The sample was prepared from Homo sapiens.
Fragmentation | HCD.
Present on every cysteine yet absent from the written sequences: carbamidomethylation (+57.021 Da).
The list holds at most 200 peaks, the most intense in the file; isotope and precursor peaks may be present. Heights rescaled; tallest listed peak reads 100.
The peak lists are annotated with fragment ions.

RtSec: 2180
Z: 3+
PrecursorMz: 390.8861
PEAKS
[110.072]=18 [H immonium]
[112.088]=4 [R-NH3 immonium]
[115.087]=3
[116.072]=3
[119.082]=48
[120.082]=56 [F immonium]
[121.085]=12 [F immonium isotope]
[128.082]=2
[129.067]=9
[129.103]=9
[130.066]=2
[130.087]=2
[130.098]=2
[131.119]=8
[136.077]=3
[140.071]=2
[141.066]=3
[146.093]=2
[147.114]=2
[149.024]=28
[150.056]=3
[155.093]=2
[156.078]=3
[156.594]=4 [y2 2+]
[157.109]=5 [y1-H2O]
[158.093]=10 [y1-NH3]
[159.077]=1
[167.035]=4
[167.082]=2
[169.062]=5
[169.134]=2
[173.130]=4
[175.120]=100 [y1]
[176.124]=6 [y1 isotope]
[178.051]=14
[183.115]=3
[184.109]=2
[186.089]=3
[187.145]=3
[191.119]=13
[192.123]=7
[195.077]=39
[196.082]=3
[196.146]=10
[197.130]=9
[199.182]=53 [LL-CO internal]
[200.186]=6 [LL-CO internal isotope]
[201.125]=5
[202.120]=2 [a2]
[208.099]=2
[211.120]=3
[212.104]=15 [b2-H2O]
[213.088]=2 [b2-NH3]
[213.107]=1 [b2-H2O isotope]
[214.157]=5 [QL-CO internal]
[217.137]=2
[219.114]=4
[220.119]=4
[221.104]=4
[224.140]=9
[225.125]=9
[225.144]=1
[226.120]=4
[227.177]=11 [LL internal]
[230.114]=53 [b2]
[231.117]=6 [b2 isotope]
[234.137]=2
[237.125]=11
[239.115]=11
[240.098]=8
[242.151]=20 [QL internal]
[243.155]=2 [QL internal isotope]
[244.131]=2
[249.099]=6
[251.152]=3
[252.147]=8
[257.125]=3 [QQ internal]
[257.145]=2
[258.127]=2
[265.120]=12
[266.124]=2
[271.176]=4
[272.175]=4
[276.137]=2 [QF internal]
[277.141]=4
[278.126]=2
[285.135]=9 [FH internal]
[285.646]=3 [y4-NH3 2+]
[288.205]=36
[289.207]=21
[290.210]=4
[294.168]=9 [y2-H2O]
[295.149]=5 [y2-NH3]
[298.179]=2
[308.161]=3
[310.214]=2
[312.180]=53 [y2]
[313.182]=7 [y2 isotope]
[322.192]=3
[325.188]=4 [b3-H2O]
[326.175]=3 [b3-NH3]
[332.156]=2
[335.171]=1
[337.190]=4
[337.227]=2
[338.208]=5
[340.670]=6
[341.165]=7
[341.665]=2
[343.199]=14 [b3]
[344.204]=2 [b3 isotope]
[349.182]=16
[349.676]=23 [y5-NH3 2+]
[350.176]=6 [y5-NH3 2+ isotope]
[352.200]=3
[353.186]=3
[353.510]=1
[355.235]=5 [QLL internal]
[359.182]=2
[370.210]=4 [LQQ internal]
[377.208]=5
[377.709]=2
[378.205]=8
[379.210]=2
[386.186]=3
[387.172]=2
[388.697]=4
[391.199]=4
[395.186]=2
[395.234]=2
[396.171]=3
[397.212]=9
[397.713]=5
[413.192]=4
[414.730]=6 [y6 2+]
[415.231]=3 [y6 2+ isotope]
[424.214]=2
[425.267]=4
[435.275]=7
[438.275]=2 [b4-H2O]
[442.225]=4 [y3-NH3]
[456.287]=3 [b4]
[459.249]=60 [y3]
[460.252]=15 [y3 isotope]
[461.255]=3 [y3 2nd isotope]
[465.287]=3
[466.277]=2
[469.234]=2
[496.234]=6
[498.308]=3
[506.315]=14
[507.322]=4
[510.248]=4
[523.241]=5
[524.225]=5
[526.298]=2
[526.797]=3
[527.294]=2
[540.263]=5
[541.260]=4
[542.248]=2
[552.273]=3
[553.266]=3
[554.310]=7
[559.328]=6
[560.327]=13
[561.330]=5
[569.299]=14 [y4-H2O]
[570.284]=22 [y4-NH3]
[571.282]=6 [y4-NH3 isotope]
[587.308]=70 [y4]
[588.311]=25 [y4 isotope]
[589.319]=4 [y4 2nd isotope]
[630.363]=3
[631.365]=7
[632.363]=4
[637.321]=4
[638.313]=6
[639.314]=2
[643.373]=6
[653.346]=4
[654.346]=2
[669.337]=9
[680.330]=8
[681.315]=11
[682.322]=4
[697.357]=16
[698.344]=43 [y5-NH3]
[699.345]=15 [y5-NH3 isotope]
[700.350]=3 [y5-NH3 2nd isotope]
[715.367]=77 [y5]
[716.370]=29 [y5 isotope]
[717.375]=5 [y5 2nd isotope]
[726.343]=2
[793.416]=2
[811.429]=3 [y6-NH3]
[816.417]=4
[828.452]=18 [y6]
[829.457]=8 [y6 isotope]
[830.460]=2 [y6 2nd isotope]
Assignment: TQLLQQFHR
Conf.: very high
Elemental formula: C52H83N17O14; Monoisotopic mass: 1169.6305 Da; Precursor error: +5.1 ppm; Backbone bonds with an ion: 7 of 8; From protein: Matrix metalloproteinase-26 (MMP26, Q9NRE1); Protein positions: 55-63; Measured neutral mass: 1169.636 Da; Order not fixed by the main ion series: T1-Q2